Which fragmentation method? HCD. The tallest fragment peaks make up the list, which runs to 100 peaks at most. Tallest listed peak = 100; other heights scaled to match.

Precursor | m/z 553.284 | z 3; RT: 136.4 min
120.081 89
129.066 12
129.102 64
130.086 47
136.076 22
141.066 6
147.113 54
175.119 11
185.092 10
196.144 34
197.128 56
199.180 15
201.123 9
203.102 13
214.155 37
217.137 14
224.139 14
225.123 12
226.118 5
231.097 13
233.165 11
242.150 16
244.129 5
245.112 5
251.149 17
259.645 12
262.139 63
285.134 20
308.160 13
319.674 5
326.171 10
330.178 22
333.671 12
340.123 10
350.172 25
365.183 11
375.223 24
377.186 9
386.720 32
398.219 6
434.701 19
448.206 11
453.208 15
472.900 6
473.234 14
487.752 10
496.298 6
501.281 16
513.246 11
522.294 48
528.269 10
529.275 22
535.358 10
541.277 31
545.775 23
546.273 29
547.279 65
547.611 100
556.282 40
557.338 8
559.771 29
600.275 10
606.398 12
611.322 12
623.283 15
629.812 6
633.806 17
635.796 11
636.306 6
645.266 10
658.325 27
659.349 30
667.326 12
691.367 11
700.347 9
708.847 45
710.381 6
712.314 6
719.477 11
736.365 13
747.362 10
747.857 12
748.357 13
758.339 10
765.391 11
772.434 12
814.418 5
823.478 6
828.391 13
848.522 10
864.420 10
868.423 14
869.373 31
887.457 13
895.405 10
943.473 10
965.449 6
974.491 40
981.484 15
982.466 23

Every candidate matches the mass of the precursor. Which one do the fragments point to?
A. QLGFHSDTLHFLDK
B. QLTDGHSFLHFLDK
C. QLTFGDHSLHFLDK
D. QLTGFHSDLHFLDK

Candidate D.

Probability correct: 99%
Fragment ions:
120.081 immonium F
129.102 y1-H2O+
130.086 y1-NH3+
147.113 y1+
214.155 a2+
224.139 b2-H2O+
225.123 b2-NH3+
242.150 b2+
244.129 y2-H2O+
245.112 y2-NH3+
251.149 internal LH
262.139 y2+
285.134 internal FH
326.171 b3-NH3+
330.178 y5++
333.671 b6-H2O++
340.123 internal HSD
375.223 y3+
377.186 b7-H2O++
386.720 y6++
398.219 internal LHF
434.701 b8-H2O++
453.208 internal HSDL
472.900 y12+++
487.752 y8++
513.246 internal DLHF
522.294 y4+
529.275 b5-H2O+
547.611 p-NH3+++
556.282 y9++
559.771 b10-H2O++
629.812 y10++
658.325 y11++
659.349 y5+
667.326 b6-NH3+
708.847 y12++
747.362 b13-H2O++
747.857 b13-NH3++
748.357 b13-NH3++ isotope
765.391 y13++
772.434 y6+
869.373 b8-NH3+
887.457 y7+
974.491 y8+
981.484 b9-H2O+
982.466 b9-NH3+